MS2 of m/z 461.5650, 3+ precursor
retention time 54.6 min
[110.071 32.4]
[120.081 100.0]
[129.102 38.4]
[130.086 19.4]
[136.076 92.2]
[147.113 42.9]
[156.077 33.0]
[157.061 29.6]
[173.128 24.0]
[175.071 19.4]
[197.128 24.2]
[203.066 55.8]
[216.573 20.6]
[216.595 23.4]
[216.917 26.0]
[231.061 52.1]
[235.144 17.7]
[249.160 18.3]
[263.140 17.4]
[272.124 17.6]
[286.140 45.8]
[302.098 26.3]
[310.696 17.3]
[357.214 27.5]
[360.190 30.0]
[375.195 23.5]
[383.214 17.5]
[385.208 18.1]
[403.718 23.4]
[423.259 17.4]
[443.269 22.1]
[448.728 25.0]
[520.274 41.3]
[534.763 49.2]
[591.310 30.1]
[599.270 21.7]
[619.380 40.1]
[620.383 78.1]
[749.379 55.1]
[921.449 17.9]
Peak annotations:
mz,ion
147.113,y1 +K
375.195,y3 +NN
403.718,y6(2+) +FQR
921.449,y7 +D
534.763,y8(2+) +F
591.310,y9(2+) +L
129.102,y1-18
130.086,y1-17
120.081,Imm-F
Best match: NSLFDFQRNNK
ID confidence: very high
Close rivals: n/a
Formula: C60H91N19O19
Monoisotopic mass: 1381.6739 Da
Matched intensity: 26%
Source protein: Fibrinogen alpha chain (Fga, E9PV24)
Neutral mass: 1381.673 Da
Order not fixed by the main ion series: N1-S2, F6-R8

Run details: organism=Mus musculus. Digestion was done with trypsin. The instrument was Q Exactive HF, and the fragmentation method was HCD.